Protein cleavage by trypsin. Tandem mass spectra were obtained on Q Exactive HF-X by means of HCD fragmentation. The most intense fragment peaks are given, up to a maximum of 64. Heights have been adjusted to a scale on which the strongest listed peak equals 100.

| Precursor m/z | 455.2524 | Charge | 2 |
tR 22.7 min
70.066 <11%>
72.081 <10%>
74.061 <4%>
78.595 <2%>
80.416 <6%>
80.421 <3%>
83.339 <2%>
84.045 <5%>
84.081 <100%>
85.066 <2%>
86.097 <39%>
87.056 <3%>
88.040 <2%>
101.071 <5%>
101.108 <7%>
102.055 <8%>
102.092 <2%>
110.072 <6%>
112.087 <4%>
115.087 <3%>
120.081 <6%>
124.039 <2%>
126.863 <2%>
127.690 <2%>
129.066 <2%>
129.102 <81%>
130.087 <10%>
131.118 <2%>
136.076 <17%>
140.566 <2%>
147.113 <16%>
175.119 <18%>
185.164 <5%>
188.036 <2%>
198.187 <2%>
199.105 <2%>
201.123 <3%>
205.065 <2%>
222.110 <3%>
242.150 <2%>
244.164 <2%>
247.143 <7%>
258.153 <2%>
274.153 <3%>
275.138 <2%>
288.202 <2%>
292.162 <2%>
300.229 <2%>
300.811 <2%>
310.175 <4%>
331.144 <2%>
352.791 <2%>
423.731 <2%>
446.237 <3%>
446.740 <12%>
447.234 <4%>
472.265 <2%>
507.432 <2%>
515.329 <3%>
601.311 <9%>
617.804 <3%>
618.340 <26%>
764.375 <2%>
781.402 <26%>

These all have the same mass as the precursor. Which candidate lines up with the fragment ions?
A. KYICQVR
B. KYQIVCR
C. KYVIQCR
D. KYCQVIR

Result: D, KYCQVIR. Match counts for b and y ions: 4 for A, 4 for B, 4 for C and 6 for D.

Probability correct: 99%
Peak annotations:
mz,ion
72.081,immonium V
84.045,immonium Q-NH3
84.081,immonium K-NH3
86.097,immonium L/I
101.071,immonium Q
101.108,a1
112.087,immonium R-NH3
136.076,immonium Y
175.119,y1
274.153,b2-H2O
275.138,b2-NH3
288.202,y2
292.162,b2
331.144,internal CQV
446.740,precursor-NH3++
515.329,y4
601.311,y5-NH3
618.340,y5
764.375,y6-NH3
781.402,y6